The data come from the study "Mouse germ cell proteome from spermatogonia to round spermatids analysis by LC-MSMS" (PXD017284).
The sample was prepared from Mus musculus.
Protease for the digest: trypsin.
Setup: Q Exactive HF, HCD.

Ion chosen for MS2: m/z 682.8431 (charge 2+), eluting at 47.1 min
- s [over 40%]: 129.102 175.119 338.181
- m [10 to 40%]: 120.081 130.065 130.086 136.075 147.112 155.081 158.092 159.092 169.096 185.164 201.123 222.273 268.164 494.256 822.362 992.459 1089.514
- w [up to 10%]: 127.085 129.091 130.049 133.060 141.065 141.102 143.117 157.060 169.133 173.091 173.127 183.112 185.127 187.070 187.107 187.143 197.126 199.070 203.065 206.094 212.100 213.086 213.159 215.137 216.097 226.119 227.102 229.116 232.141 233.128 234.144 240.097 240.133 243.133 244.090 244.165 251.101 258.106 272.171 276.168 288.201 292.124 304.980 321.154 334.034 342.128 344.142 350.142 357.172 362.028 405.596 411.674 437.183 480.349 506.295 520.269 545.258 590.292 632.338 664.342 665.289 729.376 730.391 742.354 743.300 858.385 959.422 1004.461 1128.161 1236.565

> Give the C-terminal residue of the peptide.
Arginine, R.

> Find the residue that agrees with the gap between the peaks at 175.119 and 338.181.
The interval measures 163.062 and matches tyrosine (Y), residue mass 163.063.

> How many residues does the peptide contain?
Peptide length = 11 residues.

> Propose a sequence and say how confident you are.
KFPGLPEEEYR (prob. 99%)

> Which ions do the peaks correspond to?
338.181 y2; 175.119 y1; 1089.514 y9; 120.081 Imm-F; 136.075 Imm-Y; 822.362 y6; 268.164 int(PGL); 494.256 int(PGLPE); 992.459 y8; 158.092 y1-17; 276.168 b2; 272.171 b5^2; 1236.565 y10; 321.154 y2-17; 545.258 y9^2; 411.674 y6^2

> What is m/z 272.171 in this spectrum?
m/z 272.171 corresponds to b5^2, i.e. the first 5 residues (KFPGL), charge 2+.

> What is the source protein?
ATP-binding cassette sub-family F member 3 (Abcf3, Q8K268), residues 581 to 591.

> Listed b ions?
b2 and b5.

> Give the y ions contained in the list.
y1, y2, y6, y8, y9 and y10.